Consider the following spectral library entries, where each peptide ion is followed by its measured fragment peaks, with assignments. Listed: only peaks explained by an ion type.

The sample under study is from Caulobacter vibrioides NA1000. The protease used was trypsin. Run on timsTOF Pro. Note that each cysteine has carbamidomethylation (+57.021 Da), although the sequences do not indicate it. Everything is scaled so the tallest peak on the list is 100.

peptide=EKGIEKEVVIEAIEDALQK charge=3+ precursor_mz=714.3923
- Mz:240.1290 ab:6 label:b2-H2O
- Mz:388.2487 ab:4 label:y3
- Mz:459.2865 ab:7 label:y4
- Mz:498.2829 ab:6 label:b9-NH3 2+
- Mz:506.7870 ab:16 label:b9 2+
- Mz:539.2840 ab:6 label:b5-H2O
- Mz:557.2839 ab:7 label:b5
- Mz:563.3264 ab:7 label:b10 2+
- Mz:574.3163 ab:12 label:y5
- Mz:703.3625 ab:34 label:y6
- Mz:719.9077 ab:5 label:b13 2+
- Mz:775.4426 ab:4 label:b14-H2O 2+
- Mz:816.4459 ab:22 label:y7
- Mz:887.4863 ab:30 label:y8
- Mz:895.4695 ab:4 label:b8-H2O
- Mz:913.4904 ab:5 label:b8
- Mz:933.9979 ab:10 label:b17 2+
- Mz:1012.5806 ab:8 label:b9
- Mz:1016.5328 ab:9 label:y9
- Mz:1254.6860 ab:22 label:b11
- Mz:1325.7329 ab:31 label:b12
- Mz:2141.1682 ab:100 label:precursor
Match probability: 99%

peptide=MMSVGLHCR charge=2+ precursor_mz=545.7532
- Mz:219.0784 ab:2 label:int(MS)
- Mz:235.0895 ab:10 label:a2
- Mz:263.0876 ab:9 label:b2
- Mz:318.1234 ab:3 label:y2-NH3
- Mz:321.6605 ab:2 label:y5 2+
- Mz:332.1099 ab:10 label:b3-H2O
- Mz:335.1482 ab:10 label:y2
- Mz:350.1232 ab:10 label:b3
- Mz:431.1839 ab:2 label:b4-H2O
- Mz:455.1872 ab:2 label:y3-NH3
- Mz:471.2225 ab:3 label:y8-H2O 2+
- Mz:472.2081 ab:27 label:y3
- Mz:480.2328 ab:6 label:y8 2+
- Mz:585.2874 ab:11 label:y4
- Mz:642.3100 ab:91 label:y5
- Mz:724.3495 ab:2 label:y6-NH3
- Mz:741.3801 ab:20 label:y6
- Mz:810.4089 ab:11 label:y7-H2O
- Mz:828.4138 ab:100 label:y7
- Mz:959.4564 ab:19 label:y8
Match probability: 99%

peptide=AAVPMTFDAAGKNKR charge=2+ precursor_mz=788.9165
- Mz:242.1480 ab:9 label:b3
- Mz:258.1073 ab:5 label:int(DAA)
- Mz:400.2299 ab:6 label:y3-NH3
- Mz:545.3595 ab:2 label:y4
- Mz:602.3781 ab:20 label:y5
- Mz:619.8220 ab:4 label:y11 2+
- Mz:668.3398 ab:100 label:y12 2+
- Mz:744.4514 ab:22 label:y7
- Mz:859.4845 ab:13 label:y8
- Mz:1006.5403 ab:3 label:y9
- Mz:1107.5806 ab:30 label:y10
- Mz:1238.6443 ab:6 label:y11
- Mz:1335.6809 ab:7 label:y12
- Mz:1434.7285 ab:15 label:y13
Match probability: 99%